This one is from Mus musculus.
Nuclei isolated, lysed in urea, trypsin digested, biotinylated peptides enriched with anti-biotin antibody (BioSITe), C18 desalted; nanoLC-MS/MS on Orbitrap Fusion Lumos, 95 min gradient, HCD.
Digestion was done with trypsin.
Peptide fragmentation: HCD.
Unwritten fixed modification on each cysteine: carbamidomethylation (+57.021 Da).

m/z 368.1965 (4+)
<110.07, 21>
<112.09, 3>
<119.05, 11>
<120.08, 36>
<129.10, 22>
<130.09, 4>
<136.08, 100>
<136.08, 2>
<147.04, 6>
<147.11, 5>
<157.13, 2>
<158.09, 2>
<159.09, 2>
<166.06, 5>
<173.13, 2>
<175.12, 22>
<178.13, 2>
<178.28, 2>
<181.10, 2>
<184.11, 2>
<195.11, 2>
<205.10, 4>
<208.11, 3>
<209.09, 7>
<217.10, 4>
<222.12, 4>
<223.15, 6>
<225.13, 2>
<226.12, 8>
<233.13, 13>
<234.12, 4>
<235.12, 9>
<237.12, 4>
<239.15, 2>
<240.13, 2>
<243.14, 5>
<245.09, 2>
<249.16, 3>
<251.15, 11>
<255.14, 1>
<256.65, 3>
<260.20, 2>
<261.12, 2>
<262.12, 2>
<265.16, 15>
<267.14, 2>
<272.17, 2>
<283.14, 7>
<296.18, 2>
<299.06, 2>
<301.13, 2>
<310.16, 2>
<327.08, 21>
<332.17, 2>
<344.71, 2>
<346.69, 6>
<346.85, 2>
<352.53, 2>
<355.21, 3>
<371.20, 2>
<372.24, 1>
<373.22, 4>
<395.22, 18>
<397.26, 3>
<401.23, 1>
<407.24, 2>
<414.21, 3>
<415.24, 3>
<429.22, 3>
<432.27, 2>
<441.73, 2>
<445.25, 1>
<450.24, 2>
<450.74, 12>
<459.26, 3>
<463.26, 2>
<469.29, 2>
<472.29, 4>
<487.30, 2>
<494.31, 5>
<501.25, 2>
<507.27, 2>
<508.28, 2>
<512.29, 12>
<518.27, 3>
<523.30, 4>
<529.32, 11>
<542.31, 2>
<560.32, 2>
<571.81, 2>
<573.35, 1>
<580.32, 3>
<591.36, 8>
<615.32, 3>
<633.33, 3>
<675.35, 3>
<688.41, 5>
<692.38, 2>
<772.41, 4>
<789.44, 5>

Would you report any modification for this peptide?
No modifications to list.

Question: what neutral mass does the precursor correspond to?
By the relation M = (m/z − 1.00728) × 4, M is 1468.757 Da.

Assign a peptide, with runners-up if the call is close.
1. YFNKQPYPTRR	very strong, 99%

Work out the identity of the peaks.
Imm-R-NH3 112.09 | Imm-F 120.08 | Imm-Y 136.08 | y(1)-NH3 158.09 | y(1) 175.12 | internal QP 226.12 | internal PY-CO 233.13 | internal FN-CO 234.12 | internal NK 243.14 | y(4)-NH3++ 256.65 | internal PY 261.12 | internal FN 262.12 | y(4)++ 265.16 | a(2) 283.14 | y(5)++ 346.69 | internal PTR 355.21 | internal NKQ 371.20 | y(6)++ 395.22 | y(3)-NH3 415.24 | y(3) 432.27 | y(7)-H2O++ 450.24 | y(7)-NH3++ 450.74 | y(7)++ 459.26 | y(4)-NH3 512.29 | internal FNKQ 518.27 | y(8)++ 523.30 | y(4) 529.32 | y(9)-NH3++ 571.81 | y(9)++ 580.32 | internal PYPTR 615.32 | y(5)-NH3 675.35 | y(5) 692.38 | y(6)-NH3 772.41 | y(6) 789.44

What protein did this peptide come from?
Activity-dependent neuroprotector homeobox protein (Adnp, Q9Z103), residues 773 to 783.

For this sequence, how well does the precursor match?
Theory gives m/z 368.1967; the error is then -0.4 ppm.